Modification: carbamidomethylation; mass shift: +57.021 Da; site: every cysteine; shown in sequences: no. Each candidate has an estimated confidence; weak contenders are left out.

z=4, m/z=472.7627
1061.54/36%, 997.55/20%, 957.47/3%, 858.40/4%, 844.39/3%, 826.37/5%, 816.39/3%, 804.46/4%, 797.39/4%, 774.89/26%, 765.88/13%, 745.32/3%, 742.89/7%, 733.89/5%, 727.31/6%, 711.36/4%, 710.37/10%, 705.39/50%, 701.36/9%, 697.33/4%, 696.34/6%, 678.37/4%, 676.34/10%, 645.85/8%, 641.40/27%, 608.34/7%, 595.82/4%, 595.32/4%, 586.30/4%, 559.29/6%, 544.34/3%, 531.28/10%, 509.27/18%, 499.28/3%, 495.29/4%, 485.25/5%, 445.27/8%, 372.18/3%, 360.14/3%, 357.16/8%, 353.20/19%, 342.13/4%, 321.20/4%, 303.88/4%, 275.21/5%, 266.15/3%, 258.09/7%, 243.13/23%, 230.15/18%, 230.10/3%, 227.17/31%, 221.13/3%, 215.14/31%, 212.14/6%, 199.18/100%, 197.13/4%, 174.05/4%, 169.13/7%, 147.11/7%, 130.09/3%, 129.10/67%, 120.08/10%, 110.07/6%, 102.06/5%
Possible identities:
1. LIIEETKPCVPVSM[Oxidation]KK - 0.99
PTMs: oxidation on M14
Elemental formula: C83H146N20O25S2
Explained intensity: 87%
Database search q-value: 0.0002
Protein match: Ankyrin-3 (ANK3, Q12955)
Location: 4313-4328
Measured neutral mass: 1887.022 Da
Peak labels: 199.18 a2 | 129.10 y1-H2O | 705.39 y6 | 1061.54 y9 | 227.17 b2 | 215.14 int. IE-CO | 641.40 y6-CH4SO | 774.89 y13(2+) | 243.13 int. IE | 997.55 y9-CH4SO | 353.20 y6(2+) | 230.15 int. TK | 509.27 y4 | 765.88 y13-H2O(2+) | 710.37 y12(2+) | 531.28 y9(2+) | 701.36 y12-H2O(2+) | 445.27 y4-CH4SO | 357.16 int. PCV | 645.85 y11(2+) | 147.11 y1 | 169.13 int. VP-CO | 608.34 y5 | 742.89 y13-CH4SO(2+) | 258.09 int. PC | 559.29 int. PVSM[Oxidation]K | 212.14 int. TK-H2O | 275.21 y2 | 102.06 immonium E | 485.25 int. KPCV | 197.13 int. VP | 678.37 y12-CH4SO(2+) | 595.82 y10(2+) 13C | 342.13 int. EET-H2O | 804.46 y7 | 595.32 y10(2+) | 321.20 y6-CH4SO(2+) | 130.09 y1-NH3 | 499.28 y9-CH4SO(2+) | 544.34 y5-CH4SO | 360.14 int. EET | 230.10 int. PC-CO | 372.18 int. IEE

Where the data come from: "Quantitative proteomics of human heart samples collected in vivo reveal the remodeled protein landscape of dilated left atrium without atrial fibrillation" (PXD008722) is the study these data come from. The sample was sourced from Homo sapiens. The sample: material: right atrium biopsy; clinical group: mitral valve regurgitation; fraction: 11. The protease here was trypsin. Setup: Q Exactive, HCD.